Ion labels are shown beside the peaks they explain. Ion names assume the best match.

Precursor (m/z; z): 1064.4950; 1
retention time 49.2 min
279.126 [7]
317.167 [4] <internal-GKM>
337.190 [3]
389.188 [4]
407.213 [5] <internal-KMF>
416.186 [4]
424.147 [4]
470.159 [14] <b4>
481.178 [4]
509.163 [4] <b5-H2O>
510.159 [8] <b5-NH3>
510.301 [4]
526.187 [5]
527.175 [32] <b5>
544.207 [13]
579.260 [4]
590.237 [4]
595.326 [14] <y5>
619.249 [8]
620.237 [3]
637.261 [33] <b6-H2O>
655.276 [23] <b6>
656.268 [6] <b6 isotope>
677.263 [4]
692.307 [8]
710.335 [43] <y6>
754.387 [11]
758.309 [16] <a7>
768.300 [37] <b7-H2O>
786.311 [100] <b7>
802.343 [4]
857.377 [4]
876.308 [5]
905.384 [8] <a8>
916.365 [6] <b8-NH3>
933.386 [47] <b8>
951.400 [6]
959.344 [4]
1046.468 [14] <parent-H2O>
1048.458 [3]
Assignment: (-17.03)-QQDDGKMFI
Reliability: confident
Molecular formula: C46H69N11O16S
Mass error: +21.9 ppm
Backbone bonds with an ion: 6 of 8
Source protein: Heterogeneous nuclear ribonucleoprotein D-like (HNRNPDL, O14979)
Species: Homo sapiens
Measured neutral mass: 1063.488 Da
Residues whose order the peaks leave open: Q1-D3

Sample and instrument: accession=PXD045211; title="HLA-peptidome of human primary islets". The material is from Homo sapiens. Sample details: material: pancreatic islets; clinical group: non-diabetic donor; treatment: none (untreated); extract: HLA class I-bound peptides (W6/32 immunoprecipitation). Protease treatment was omitted before the peptides were measured. Instrument of acquisition: timsTOF SCP.